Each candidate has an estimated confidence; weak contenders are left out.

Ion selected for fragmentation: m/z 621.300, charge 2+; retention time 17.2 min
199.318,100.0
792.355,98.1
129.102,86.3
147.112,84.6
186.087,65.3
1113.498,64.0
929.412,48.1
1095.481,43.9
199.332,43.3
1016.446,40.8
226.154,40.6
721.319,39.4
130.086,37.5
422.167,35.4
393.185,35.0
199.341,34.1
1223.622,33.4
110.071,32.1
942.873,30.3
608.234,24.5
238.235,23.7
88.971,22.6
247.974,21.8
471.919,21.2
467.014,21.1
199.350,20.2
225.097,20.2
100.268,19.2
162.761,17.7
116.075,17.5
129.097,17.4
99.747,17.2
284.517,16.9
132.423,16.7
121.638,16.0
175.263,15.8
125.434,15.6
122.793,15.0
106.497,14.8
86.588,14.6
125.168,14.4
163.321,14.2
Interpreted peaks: y1 = 147.112, y3 = 422.167, y5 = 608.234, y6 = 721.319, y7 = 792.355, y8 = 929.412, y9 = 1016.446, y10 = 1113.498, b2 = 226.154, b10 = 1095.481, y1-H2O = 129.102, y1-NH3 = 130.086, internal-SH = 225.097, internal-PSHA = 393.185, imm. H = 110.071
First choice: KPSHAIADC(cam)DK
Estimated confidence: 99%
Modifications: carbamidomethylation on C9 | Theoretical neutral mass: 1240.5870 Da | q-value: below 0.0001 | Source protein: Putative heat shock protein 70 (Hsp70)-interacting protein (G4VJJ1) | Organism: Schistosoma mansoni | Order not shown by the fragments: A7-D8, C9-D10

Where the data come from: The sample derives from Schistosoma mansoni. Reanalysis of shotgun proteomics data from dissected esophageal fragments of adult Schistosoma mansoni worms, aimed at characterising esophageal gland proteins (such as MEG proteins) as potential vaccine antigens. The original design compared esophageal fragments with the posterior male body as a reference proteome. Sample details: material: esophageal fragment of adult worm; time: adult, 45 days after mouse infection. Enzyme used for proteolysis: trypsin. Instrument of acquisition: Q Exactive HF.